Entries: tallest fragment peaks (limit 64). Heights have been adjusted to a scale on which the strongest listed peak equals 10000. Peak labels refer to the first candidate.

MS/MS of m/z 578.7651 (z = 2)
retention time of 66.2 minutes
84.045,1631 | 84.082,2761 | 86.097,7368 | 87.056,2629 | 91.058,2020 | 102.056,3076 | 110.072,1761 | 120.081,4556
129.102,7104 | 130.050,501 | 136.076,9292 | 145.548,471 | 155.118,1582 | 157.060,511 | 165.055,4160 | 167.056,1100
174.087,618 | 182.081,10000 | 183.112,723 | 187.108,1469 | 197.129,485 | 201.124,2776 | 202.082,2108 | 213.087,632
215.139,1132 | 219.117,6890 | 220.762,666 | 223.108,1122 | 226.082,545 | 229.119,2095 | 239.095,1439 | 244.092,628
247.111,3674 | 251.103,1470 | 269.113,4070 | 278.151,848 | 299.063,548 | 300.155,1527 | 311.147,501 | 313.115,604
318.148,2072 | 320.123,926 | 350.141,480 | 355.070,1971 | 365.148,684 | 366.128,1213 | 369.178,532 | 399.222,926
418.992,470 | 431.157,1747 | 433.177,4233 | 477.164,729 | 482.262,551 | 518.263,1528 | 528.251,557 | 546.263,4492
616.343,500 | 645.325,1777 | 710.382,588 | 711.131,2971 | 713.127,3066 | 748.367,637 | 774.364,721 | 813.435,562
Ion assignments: y1 +Y (182.081); y2 +S (269.113); b2 +M[+15.9949]V (247.111); b3 +A (318.148); b4 +D (433.177); b5 +L (546.263); b6 +V (645.325); b7 +E (774.364); y2-H2O (251.103); y3-H2O (365.148); y3-NH3 (366.128); b2-CH4SO (183.112); b4-CH4SO (369.178); b5-CH4SO (482.262); b5-H2O (528.251); a2 (219.117); a5 (518.263); int. NS-CO (174.087); int. DL-CO (201.124); int. NS (202.082); int. EN-H2O (226.082); int. DL (229.119); int. EN (244.092); int. ADL (300.155); int. VADL (399.222); imm E-H2O (84.045); imm L/I (86.097); imm N (87.056); imm E (102.056); imm Y (136.076)
Proposed peptide: M[+15.9949]VADLVENSY
Match confidence: very strong
Modifications: oxidation on M1 | Monoisotopic mass: 1155.5118 Da | Precursor mass error: +3.3 ppm | Share of listed intensity explained: 61% | Cleavages seen: 8 of 9 | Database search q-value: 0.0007 | From protein: Vigilin (HDLBP, Q00341) | Position in protein: 573-582 | Protein's organism: Homo sapiens | Measured neutral mass: 1155.516 Da | Order not fixed by the main ion series: M1-V2

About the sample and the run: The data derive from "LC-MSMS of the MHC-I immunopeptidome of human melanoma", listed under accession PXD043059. The material is from Homo sapiens. Sample details: extract: MHC class I immunoprecipitated peptides. Digestion: none; peptides measured without protease treatment. For these measurements the instrument was orbitrap.